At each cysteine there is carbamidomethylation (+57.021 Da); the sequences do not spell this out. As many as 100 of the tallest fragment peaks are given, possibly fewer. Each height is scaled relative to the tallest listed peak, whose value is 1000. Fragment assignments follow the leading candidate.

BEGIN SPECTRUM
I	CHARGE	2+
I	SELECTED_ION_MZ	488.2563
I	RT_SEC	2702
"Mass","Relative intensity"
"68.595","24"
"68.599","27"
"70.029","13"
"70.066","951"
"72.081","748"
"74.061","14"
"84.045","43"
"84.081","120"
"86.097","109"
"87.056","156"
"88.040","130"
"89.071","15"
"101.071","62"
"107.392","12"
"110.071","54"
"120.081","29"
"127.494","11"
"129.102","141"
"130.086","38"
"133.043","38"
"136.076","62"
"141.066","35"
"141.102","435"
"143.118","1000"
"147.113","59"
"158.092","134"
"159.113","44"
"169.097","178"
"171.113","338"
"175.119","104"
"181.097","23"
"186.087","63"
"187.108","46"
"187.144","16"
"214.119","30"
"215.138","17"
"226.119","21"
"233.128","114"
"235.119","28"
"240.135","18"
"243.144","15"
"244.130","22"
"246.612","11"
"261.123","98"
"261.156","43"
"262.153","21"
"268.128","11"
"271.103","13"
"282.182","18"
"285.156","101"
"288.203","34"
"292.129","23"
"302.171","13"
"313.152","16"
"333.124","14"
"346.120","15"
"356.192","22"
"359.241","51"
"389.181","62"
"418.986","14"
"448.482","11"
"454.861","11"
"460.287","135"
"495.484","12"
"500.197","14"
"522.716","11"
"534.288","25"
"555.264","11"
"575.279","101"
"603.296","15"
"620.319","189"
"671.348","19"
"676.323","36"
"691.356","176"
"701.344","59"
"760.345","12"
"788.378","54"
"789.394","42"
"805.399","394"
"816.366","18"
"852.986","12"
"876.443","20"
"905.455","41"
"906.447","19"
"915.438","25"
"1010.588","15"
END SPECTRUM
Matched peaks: Imm-V at 72.081 | Imm-T at 74.061 | Imm-L/I at 86.097 | Imm-N at 87.056 | Imm-C(cam) at 133.043 | a2 at 143.118 | y1-NH3 at 158.092 | b2 at 171.113 | y1 at 175.119 | internal NA at 186.087 | internal VN at 214.119 | b3-NH3 at 268.128 | b3 at 285.156 | y2 at 288.203 | internal ACT at 333.124 | internal NAC at 346.120 | b4 at 356.192 | y3 at 359.241 | y4 at 460.287 | y5-NH3 at 603.296 | y5 at 620.319 | y6 at 691.356 | y7-NH3 at 788.378 | y7 at 805.399
Putative peptide: AVNACTALR
Reliability: firm, 99%
Elemental formula: C39H70N14O13S
Monoisotopic mass: 974.4967 Da
Bonds covered: 7 of 8
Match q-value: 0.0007
Protein's organism: Leishmania tarentolae

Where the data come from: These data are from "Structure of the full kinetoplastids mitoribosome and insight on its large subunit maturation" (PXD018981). The study's record names Leishmania tarentolae and Trypanosoma cruzi cruzi. Digestion was done with trypsin. MS/MS acquired on Q Exactive.